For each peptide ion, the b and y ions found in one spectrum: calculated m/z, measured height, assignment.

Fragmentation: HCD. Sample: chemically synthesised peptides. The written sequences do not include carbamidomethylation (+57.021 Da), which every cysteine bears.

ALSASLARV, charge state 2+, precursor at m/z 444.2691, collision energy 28
185.128 (26) "b2";
272.160 (6) "b3";
274.187 (2) "y2";
343.198 (11) "b4";
345.224 (8) "y3";
458.309 (8) "y4";
545.341 (33) "y5";
616.378 (20) "y6";
703.410 (100) "y7";
816.494 (1) "y8"

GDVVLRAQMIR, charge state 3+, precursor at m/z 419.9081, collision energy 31
173.056 (5) "b2";
175.119 (8) "y1";
272.124 (5) "b3";
387.724 (7) "y6++";
419.243 (2) "y3";
444.266 (60) "y7++";
493.800 (100) "y8++";
543.334 (40) "y9++";
547.302 (2) "y4";
618.339 (6) "y5"

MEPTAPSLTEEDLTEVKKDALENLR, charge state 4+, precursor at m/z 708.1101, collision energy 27
261.090 (36) "b2";
402.246 (2) "y3";
479.769 (2) "y8++";
510.295 (2) "y13+++";
530.228 (6) "b5";
543.817 (2) "y9++";
591.651 (3) "y15+++";
593.351 (5) "y10++";
644.373 (2) "y5";
657.872 (5) "y11++";
668.348 (11) "y17+++";
706.043 (2) "y18+++";
708.396 (38) "y12++";
715.410 (3) "y6";
735.053 (2) "y19+++";
764.938 (8) "y13++";
767.404 (61) "y20+++";
791.083 (23) "y21+++";
822.452 (19) "y14++";
824.766 (2) "y22+++";
830.437 (3) "y7";
848.079 (2) "b23+++";
857.117 (100) "y23+++";
886.973 (19) "y15++";
951.494 (16) "y16++";
958.532 (3) "y8";
1002.018 (17) "y17++";
1058.560 (5) "y18++";
1102.076 (5) "y19++";
1150.603 (28) "y20++";
1186.121 (6) "y21++";
1236.645 (3) "y22++"

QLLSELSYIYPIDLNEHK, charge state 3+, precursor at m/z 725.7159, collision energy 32
147.113 (4) "y1";
242.150 (11) "b2";
284.172 (9) "y2";
355.234 (7) "b3";
413.214 (3) "y3";
434.730 (1) "y7++";
483.256 (42) "y8++";
527.257 (8) "y4";
564.788 (18) "y9++";
571.309 (4) "b5";
640.341 (15) "y5";
684.393 (3) "b6";
746.378 (1) "y12++";
755.368 (24) "y6";
771.425 (7) "b7";
868.452 (13) "y7";
934.488 (7) "b8";
965.505 (100) "y8";
967.499 (16) "y16++";
1047.572 (3) "b9";
1128.568 (33) "y9";
1241.652 (7) "y10";
1404.716 (2) "y11";
1491.748 (2) "y12"

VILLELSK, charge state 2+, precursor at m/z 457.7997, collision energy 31
147.113 (3) "y1";
213.160 (31) "b2";
234.145 (14) "y2";
326.244 (3) "b3";
347.229 (15) "y3";
351.723 (1) "y6++";
476.271 (14) "y4";
589.356 (25) "y5";
702.440 (100) "y6";
815.524 (13) "y7"

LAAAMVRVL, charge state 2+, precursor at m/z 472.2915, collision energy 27
132.102 (2) "y1";
185.128 (75) "b2";
231.170 (2) "y2";
256.166 (30) "b3";
309.194 (6) "y5++";
327.203 (8) "b4";
344.712 (3) "y6++";
357.210 (3) "b7++";
380.231 (3) "y7++";
387.271 (9) "y3";
406.744 (1) "b8++";
415.749 (1) "y8++";
458.243 (2) "b5";
486.340 (27) "y4";
617.380 (47) "y5";
688.417 (44) "y6";
713.413 (3) "b7";
759.455 (100) "y7";
812.481 (2) "b8";
830.492 (29) "y8"

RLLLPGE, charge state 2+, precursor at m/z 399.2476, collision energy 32
148.060 (19) "y1";
205.082 (8) "y2";
270.192 (5) "b2";
302.135 (49) "y3";
383.277 (39) "b3";
496.361 (100) "b4";
593.413 (2) "b5";
650.435 (15) "b6"

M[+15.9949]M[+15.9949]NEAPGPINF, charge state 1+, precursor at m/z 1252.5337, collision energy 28
280.129 (2) "y2";
295.078 (4) "b2";
409.121 (1) "b3";
490.266 (6) "y4";
538.164 (6) "b4";
547.287 (2) "y5";
609.201 (12) "b5";
644.340 (100) "y6";
715.377 (11) "y7";
763.275 (2) "b7";
973.412 (3) "b9"

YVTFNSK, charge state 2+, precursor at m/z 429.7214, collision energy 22
234.145 (2) "y2";
263.139 (28) "b2";
348.188 (4) "y3";
364.187 (2) "b3";
495.256 (6) "y4";
596.304 (100) "y5";
695.372 (10) "y6"

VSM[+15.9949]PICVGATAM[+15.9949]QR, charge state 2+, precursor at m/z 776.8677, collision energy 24
175.119 (3) "y1";
187.108 (2) "b2";
303.178 (3) "y2";
334.143 (22) "b3";
431.196 (2) "b4";
450.213 (5) "y3";
505.231 (2) "y9++";
521.250 (7) "y4";
544.280 (15) "b5";
610.300 (87) "y11++";
622.298 (15) "y5";
683.817 (49) "y12++";
693.335 (9) "y6";
704.311 (8) "b6";
727.333 (9) "y13++";
750.356 (66) "y7";
803.379 (12) "b7";
849.425 (23) "y8";
860.400 (2) "b8";
931.438 (3) "b9";
1009.455 (47) "y9";
1122.539 (6) "y10";
1219.592 (100) "y11"

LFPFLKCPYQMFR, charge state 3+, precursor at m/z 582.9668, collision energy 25
175.119 (3) "y1";
261.160 (21) "b2";
358.213 (5) "b3";
453.228 (3) "y3";
565.268 (5) "y8++";
581.286 (5) "y4";
621.810 (19) "y9++";
695.344 (15) "y10++";
743.870 (100) "y11++";
817.405 (3) "y12++";
841.403 (10) "y6";
1001.433 (8) "y7";
1129.528 (3) "y8"

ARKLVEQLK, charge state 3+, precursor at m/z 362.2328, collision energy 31
147.113 (75) "y1";
178.624 (2) "b3++";
228.146 (23) "b2";
235.166 (39) "b4++";
260.197 (49) "y2";
284.700 (18) "b5++";
308.687 (6) "y5++";
349.221 (11) "b6++";
356.240 (100) "b3";
388.255 (18) "y3";
413.251 (16) "b7++";
469.325 (45) "b4";
469.793 (3) "b8++";
507.327 (3) "y8++";
517.298 (78) "y4";
568.393 (23) "b5";
616.366 (38) "y5";
697.436 (18) "b6";
729.451 (3) "y6";
825.494 (17) "b7"

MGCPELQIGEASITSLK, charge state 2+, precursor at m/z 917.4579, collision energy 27
147.113 (6) "y1";
260.197 (4) "y2";
347.229 (8) "y3";
349.100 (52) "b3";
448.277 (15) "y4";
561.361 (4) "y5";
575.195 (17) "b5";
648.393 (12) "y6";
688.279 (21) "b6";
719.430 (17) "y7";
743.412 (90) "y14++";
816.338 (21) "b7";
823.427 (25) "y15++";
848.472 (10) "y8";
905.494 (100) "y9";
929.422 (19) "b8";
1018.578 (54) "y10";
1146.636 (50) "y11";
1186.523 (4) "b11";
1259.721 (23) "y12";
1388.763 (8) "y13";
1485.816 (62) "y14";
1487.687 (2) "b14"